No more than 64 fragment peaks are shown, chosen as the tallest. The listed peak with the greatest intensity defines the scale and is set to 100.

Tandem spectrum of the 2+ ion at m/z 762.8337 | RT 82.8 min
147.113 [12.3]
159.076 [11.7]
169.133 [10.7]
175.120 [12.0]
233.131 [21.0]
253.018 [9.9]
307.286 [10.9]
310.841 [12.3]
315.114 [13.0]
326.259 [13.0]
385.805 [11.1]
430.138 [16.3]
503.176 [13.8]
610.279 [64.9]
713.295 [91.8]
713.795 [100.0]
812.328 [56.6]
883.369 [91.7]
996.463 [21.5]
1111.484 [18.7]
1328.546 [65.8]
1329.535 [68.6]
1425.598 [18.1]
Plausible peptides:
  VPGC[+57.0215]DLASDQFC[+57.0215]R (secure, 99%)
PTMs: carbamidomethylation on C4 and carbamidomethylation on C12 | Chemical formula: C62H97N19O22S2 | Monoisotopic mass: 1523.6497 Da | Precursor error: +2.1 ppm | Backbone bonds with an ion: 8 of 12 | Order taken from the database: G3-C4, S8-D9, Q10-C12
Peak annotations:
- y1, 175.120
- y4, 610.279
- y6, 812.328
- y7, 883.369
- y8, 996.463
- y9, 1111.484
- y11, 1328.546
- y12, 1425.598
- y12(2+), 713.295
- a2, 169.133
- internal AS, 159.076
- internal PGC[+57.0215], 315.114
- internal PGC[+57.0215]D, 430.138
- y12(2+)+i, 713.795

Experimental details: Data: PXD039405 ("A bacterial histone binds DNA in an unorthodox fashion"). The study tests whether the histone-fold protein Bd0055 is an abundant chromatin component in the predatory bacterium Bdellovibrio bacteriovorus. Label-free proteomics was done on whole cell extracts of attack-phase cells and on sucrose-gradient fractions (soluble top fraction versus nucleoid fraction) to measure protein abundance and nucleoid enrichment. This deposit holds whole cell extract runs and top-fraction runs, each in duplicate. Proteins were cut into peptides with trypsin. The peptide ions were fragmented by HCD.